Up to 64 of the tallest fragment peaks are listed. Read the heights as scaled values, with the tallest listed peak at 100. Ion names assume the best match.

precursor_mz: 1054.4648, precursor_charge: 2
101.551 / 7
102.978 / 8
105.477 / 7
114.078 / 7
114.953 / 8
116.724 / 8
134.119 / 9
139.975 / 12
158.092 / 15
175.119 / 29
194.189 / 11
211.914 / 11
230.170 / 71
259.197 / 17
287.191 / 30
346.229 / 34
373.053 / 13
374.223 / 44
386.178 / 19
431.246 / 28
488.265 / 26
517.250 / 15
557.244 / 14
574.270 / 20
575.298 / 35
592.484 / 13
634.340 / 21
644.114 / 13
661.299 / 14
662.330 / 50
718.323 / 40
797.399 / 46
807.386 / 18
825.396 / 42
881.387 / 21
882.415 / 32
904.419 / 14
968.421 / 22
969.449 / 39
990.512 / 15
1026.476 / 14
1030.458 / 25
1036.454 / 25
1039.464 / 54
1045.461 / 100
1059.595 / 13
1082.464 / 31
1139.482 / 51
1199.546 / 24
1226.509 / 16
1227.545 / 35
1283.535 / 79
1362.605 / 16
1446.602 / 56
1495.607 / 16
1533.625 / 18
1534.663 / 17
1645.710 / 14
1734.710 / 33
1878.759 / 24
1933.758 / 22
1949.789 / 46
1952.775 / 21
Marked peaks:
158.092,y1-NH3
175.119,y1
230.170,tag ion
259.197,a1
287.191,b1
346.229,a2
374.223,b2
386.178,y5-NH3
431.246,b3
488.265,b4
517.250,y7
557.244,y8-NH3
574.270,y8
575.298,b5
634.340,a6
661.299,y9
662.330,b6
718.323,y10
797.399,a7
807.386,b7-H2O
825.396,b7
881.387,y11
882.415,b8
968.421,y12
969.449,b9
1026.476,b10
1045.461,precursor-H2O++
1082.464,y14
1139.482,y15
1199.546,a13
1226.509,y16
1227.545,b13
1283.535,y17
1446.602,y18
1533.625,y19
1534.663,b16
1734.710,y22
Peptide call: (+229.16)-GSGGSSYGSGGGSYGSGGGGGGGR
Match confidence: very strong, 99%
Modified residues: a TMT 6/10/11-plex tag on the N-terminus | Precursor error: -0.2 ppm | Explained intensity: 74% | Bond coverage: 17 of 23 | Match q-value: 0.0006 | Species: Homo sapiens | Termini: one end was not made by the enzyme | Order not fixed by the main ion series: none

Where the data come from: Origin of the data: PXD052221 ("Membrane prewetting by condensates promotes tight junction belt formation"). The specimen is from Canis lupus familiaris. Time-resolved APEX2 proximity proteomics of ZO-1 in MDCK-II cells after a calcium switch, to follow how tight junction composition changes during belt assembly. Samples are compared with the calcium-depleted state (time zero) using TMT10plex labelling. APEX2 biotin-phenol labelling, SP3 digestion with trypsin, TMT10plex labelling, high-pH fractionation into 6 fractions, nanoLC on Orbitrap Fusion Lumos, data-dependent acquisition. enzyme=trypsin. Spectrometer: Orbitrap Fusion Lumos.